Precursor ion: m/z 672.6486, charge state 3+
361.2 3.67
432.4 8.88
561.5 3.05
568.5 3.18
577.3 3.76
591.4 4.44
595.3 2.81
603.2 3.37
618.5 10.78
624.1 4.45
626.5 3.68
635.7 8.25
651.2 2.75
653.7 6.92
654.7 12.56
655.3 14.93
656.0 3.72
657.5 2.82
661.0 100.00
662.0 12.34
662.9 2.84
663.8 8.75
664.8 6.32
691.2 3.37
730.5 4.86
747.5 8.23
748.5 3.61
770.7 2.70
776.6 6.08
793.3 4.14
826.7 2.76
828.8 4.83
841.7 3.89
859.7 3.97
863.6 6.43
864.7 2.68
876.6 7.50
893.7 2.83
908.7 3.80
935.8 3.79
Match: ISFENGVEW[Trp->Kynurenin]SSTGGEASVR
Match confidence: very likely, 85%
Elemental formula: C85H130N24O33; Precursor error: +0.4 ppm; Intensity explained: 26%; Bond coverage: 9 of 18; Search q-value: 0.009
Ions assigned: y4 at 432.4; y5 at 561.5; b5 at 591.4; y6 at 618.5; y12++ at 635.7; y7-H2O at 657.5; b7-NH3 at 730.5; b7 at 747.5; b7 isotope at 748.5; y8 at 776.6; y9 at 863.6; y9 isotope at 864.7; b8 at 876.6; y17++ at 908.7

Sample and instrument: The biological source of the sample is Selaginella moellendorffii. Native extract in Tris/NaCl/NP40 buffer; SEC or triple-column ion exchange (PolyWax, PolyWax, PolyCAT) HPLC fractionation; SP3 or ultrafiltration buffer exchange, reduction/alkylation, trypsin digest, C18 desalting; 75 min data-dependent LC-MS/MS on Orbitrap Fusion/Lumos. Sample conditions: run type: fraction series; material: green tissue; extract: native protein extract, size exclusion chromatography; fraction: SEC fraction 30. Protein digestion was performed with trypsin. Measured on Orbitrap Fusion Lumos. Fragment m/z values are accurate only to about 0.5.